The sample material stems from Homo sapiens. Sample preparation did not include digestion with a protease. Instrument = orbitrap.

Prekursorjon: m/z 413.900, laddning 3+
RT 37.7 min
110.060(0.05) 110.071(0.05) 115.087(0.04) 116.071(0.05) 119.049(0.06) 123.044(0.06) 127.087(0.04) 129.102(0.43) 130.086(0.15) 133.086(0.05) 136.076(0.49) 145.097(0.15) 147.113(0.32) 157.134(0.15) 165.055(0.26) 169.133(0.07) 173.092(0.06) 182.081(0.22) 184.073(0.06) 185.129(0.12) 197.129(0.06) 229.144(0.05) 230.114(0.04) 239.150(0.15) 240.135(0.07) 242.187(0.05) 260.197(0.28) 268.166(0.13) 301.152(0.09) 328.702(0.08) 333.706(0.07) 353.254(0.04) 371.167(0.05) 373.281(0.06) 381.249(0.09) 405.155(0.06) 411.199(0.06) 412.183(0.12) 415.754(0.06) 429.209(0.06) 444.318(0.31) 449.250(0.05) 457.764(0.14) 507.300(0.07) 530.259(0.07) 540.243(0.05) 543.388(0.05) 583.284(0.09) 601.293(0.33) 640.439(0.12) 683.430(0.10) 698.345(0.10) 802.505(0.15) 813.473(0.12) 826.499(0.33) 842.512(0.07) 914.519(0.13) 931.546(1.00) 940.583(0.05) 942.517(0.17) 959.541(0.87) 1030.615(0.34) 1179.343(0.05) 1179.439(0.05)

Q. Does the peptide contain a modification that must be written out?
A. No modifications to list.

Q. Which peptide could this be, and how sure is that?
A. KLRREFEVY 0.99

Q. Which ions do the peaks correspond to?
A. 931.546 [a7], 959.541 [b7], 136.076 [Imm-Y], 182.081 [y1], 942.517 [b7-NH3], 813.473 [b6-NH3], 683.430 [b5], 333.706 [b5-NH3++], 415.754 [b6++], 242.187 [b2]
Further peaks fit a co-eluting peptide: ATQKGDPVAILK (3+, m/z 414.25): 147.113 [y1], 173.092 [b2], 260.197 [y2], 301.152 [b3], 373.281 [y3], 444.318 [y4], 543.388 [y5], 601.293 [b6], 640.439 [y6], 698.345 [b7], 940.583 [y9]